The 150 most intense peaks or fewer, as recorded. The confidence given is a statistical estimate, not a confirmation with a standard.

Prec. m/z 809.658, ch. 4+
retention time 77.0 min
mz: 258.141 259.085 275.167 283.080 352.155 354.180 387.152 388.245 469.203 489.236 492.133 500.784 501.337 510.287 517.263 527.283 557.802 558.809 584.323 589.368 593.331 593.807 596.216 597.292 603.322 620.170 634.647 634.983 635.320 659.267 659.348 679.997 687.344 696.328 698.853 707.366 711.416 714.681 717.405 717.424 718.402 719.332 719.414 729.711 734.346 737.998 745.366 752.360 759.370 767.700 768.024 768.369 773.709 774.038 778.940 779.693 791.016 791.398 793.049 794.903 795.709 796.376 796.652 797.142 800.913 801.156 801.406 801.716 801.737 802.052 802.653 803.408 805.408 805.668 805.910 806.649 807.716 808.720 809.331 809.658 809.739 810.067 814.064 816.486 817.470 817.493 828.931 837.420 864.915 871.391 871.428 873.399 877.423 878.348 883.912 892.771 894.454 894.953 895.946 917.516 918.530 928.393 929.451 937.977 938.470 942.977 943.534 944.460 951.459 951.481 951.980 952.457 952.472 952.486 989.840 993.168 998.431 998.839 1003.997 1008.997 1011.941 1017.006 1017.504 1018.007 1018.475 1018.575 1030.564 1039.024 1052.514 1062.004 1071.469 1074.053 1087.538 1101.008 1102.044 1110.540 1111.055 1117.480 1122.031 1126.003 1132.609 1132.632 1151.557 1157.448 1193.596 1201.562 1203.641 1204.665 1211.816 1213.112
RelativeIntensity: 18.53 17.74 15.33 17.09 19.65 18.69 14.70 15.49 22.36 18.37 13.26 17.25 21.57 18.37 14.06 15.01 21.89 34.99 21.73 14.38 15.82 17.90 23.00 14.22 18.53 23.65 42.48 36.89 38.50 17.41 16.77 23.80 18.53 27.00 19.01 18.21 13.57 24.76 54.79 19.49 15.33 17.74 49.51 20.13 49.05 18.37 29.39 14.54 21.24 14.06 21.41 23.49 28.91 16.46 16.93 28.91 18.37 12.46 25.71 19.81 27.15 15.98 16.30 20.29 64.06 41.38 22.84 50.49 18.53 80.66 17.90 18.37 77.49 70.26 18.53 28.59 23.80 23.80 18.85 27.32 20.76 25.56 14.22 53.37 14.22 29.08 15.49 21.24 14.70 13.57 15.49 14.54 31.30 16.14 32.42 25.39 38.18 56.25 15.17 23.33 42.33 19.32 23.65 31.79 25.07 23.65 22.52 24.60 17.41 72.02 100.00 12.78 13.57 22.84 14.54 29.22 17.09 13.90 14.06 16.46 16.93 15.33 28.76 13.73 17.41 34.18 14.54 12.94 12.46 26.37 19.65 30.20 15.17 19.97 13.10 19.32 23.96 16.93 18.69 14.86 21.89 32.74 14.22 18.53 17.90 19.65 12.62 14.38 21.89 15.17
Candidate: EIHLQIGQVHEEFINNMANTTVESLIQK
Certainty: highly likely
Molecular formula: C141H227N39O46S | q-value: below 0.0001
What each peak is: 258.141 (y2-NH3), 275.167 (y2), 500.784 (b9-H2O(2+)), 501.337 (y4), 557.802 (y10-H2O(2+)), 593.331 (y11-H2O(2+)), 593.807 (y11-NH3(2+)), 603.322 (b5-H2O), 634.647 (b16(3+)), 634.983 (b16(3+)+i), 635.320 (b16(3+)+2i), 659.348 (y12-NH3(2+)), 698.853 (b12-NH3(2+)), 707.366 (b12(2+)), 717.405 (y6), 718.402 (y6+i), 773.709 (b20(3+)), 774.038 (b20(3+)+i), 805.408 (precursor-NH3(4+)), 809.658 (precursor(4+)), 816.486 (y7), 817.493 (y7+i), 828.931 (b14-NH3(2+)), 837.420 (b14(2+)), 894.454 (b15(2+)), 894.953 (b15(2+)+i), 917.516 (y8), 942.977 (b16-NH3(2+)), 951.481 (b16(2+)), 951.980 (b16(2+)+i), 952.486 (b16(2+)+2i), 1017.006 (b17(2+)), 1017.504 (b17(2+)+i), 1018.007 (b17(2+)+2i), 1018.575 (b9), 1052.514 (b18(2+)), 1101.008 (b19-NH3(2+)), 1132.632 (y10), 1151.557 (b20-NH3(2+)), 1201.562 (b21-H2O(2+)), 1203.641 (y11)

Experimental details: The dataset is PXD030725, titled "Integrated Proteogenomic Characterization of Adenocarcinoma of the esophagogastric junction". Organism: Homo sapiens. Sample details: material: esophagogastric junction tissue. Proteolysis was carried out with trypsin. Data were collected on autoflex.